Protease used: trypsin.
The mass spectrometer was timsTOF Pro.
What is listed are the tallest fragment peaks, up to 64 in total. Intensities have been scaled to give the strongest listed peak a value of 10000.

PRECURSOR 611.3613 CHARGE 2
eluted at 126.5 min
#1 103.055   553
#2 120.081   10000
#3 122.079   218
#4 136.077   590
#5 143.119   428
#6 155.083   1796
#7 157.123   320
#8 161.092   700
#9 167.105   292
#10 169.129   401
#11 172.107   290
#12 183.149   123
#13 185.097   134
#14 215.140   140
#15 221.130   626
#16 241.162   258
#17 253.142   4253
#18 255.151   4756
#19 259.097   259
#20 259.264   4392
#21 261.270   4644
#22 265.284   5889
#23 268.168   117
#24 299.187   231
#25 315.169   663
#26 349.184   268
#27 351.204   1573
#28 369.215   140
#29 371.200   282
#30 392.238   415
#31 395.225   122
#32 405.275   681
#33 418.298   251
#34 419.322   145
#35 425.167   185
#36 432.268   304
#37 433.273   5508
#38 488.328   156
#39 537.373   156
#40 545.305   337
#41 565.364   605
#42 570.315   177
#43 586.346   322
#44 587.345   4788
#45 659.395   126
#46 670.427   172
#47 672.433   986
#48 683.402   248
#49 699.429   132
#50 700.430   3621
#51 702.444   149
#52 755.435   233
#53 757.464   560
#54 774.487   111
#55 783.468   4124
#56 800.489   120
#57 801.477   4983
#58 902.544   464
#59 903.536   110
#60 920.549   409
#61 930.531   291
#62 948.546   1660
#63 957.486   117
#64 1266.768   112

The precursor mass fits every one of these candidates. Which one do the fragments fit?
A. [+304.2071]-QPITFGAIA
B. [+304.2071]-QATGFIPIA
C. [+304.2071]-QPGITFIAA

C, sequence [+304.2071]-QPGITFIAA. b and y ion matches: 2 for A, 1 for B and 6 for C.

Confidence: firm
Labelled peaks: 120.08 [imm. F] | 155.08 [PG internal] | 161.09 [y2+] | 215.14 [IT internal] | 369.22 [PGIT internal] | 405.28 [a1+] | 433.27 [b1+] | 570.32 [b3-NH3+] | 587.35 [b3+] | 672.43 [a4+] | 683.40 [b4-NH3+] | 700.43 [b4+] | 783.47 [b5-H2O+] | 801.48 [b5+] | 920.55 [a6+] | 930.53 [b6-H2O+] | 948.55 [b6+]